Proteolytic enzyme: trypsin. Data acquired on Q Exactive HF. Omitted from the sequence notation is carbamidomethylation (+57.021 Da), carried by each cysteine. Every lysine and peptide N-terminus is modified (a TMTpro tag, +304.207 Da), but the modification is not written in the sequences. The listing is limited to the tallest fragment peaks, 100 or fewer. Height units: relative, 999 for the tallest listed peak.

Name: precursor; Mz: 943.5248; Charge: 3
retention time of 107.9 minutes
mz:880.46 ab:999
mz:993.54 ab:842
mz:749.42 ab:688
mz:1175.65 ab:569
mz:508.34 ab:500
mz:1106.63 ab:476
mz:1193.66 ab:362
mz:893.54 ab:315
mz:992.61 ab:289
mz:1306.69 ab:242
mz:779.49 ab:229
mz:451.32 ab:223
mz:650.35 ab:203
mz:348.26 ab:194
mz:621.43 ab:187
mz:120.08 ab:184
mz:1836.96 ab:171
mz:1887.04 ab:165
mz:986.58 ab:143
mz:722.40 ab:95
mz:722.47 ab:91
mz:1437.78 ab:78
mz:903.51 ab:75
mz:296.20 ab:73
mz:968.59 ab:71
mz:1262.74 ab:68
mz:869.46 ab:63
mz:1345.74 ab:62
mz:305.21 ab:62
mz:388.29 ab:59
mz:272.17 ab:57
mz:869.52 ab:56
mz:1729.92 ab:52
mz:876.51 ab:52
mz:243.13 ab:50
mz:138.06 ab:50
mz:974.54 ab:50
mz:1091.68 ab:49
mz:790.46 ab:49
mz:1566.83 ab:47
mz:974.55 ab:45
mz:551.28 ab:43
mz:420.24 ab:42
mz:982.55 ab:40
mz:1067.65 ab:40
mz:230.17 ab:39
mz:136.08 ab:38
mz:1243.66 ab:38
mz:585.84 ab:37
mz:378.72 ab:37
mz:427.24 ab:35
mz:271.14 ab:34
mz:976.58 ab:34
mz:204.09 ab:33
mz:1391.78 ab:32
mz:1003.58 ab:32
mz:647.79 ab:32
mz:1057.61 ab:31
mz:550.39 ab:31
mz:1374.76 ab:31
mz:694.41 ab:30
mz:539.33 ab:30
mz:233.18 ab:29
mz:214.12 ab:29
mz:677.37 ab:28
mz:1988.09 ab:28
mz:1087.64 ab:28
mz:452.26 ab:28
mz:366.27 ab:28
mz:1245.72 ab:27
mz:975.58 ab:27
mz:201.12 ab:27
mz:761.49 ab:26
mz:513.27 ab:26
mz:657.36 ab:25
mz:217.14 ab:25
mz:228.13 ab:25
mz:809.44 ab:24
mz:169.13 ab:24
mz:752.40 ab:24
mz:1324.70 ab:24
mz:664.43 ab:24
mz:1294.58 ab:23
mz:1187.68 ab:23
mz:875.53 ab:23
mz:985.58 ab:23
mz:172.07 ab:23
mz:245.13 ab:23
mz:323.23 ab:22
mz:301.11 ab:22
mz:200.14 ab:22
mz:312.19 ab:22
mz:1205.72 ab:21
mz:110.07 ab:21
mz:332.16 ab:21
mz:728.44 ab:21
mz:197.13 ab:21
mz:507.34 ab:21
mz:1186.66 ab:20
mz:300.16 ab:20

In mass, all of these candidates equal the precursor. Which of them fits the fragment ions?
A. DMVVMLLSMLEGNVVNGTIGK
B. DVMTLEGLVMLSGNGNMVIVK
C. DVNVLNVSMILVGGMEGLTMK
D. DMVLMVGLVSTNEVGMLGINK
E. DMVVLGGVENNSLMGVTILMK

A
How many b and y ions match? 23 for A, 5 for B, 3 for C, 7 for D and 5 for E.

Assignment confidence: secure, 99%
Matched peaks: 880.46 = b5, 993.54 = b6, 749.42 = b4, 1175.65 = b8-H2O, 508.34 = y2, 1106.63 = b7, 1193.66 = b8, 893.54 = y6, 992.61 = y7, 1306.69 = b9-H2O, 779.49 = y5, 451.32 = y1, 650.35 = b3, 621.43 = y3, 1836.96 = b14, 722.47 = y4, 1437.78 = b10, 1262.74 = y10, 305.21 = intact tag, 876.51 = y6-NH3, 243.13 = internal LE, 1091.68 = y8, 1566.83 = b11, 551.28 = b2, 420.24 = b1, 271.14 = internal GNV, 976.58 = y7-NH3 M+1, 1391.78 = y11, 1374.76 = y11-NH3, 214.12 = internal NV, 1245.72 = y10-NH3, 975.58 = y7-NH3, 201.12 = internal LS, 761.49 = y5-H2O, 217.14 = internal ML-CO, 1324.70 = b9, 875.53 = y6-H2O, 172.07 = internal GN, 245.13 = internal ML, 301.11 = internal EGN, 1205.72 = y9, 332.16 = internal LSM, 300.16 = internal LEG